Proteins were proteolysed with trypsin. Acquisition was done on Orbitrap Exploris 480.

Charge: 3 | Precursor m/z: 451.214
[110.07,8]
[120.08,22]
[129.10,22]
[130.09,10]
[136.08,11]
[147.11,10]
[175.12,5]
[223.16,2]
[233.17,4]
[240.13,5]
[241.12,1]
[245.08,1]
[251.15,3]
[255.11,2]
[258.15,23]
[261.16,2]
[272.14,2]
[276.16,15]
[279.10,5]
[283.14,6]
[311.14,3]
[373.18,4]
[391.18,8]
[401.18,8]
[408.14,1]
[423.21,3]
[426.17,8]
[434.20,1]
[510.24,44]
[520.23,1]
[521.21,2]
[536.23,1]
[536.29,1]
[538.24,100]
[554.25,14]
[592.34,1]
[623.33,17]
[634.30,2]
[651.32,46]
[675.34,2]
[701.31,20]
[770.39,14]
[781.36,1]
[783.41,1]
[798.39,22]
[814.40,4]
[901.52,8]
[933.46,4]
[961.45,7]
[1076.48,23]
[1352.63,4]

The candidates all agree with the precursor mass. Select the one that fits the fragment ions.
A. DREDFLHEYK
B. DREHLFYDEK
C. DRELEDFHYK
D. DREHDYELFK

B, i.e. DREHLFYDEK.

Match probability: 99%
What each peak is: 538.24: b(4), 651.32: b(5), 510.24: a(4), 258.15: y(2)-H2O, 1076.48: b(8), 120.08: immonium F, 129.10: y(1)-H2O, 798.39: b(6), 701.31: y(5), 623.33: a(5), 276.16: y(2), 554.25: y(4), 770.39: a(6), 136.08: immonium Y, 147.11: y(1), 130.09: y(1)-NH3, 391.18: y(3), 110.07: immonium H, 401.18: b(3), 426.17: int(FYD), 961.45: b(7), 283.14: int(FY-CO), 279.10: int(YD), 233.17: int(LF-CO), 814.40: y(6), 373.18: a(3), 933.46: a(7), 311.14: int(FY), 423.21: int(REH), 251.15: int(HL), 521.21: b(4)-NH3, 255.11: b(2)-NH3, 223.16: int(HL-CO), 634.30: b(5)-NH3, 261.16: int(LF), 272.14: b(2), 536.29: int(REHL), 536.23: y(4)-H2O, 245.08: int(DE), 408.14: int(YDE), 520.23: b(4)-H2O, 781.36: b(6)-NH3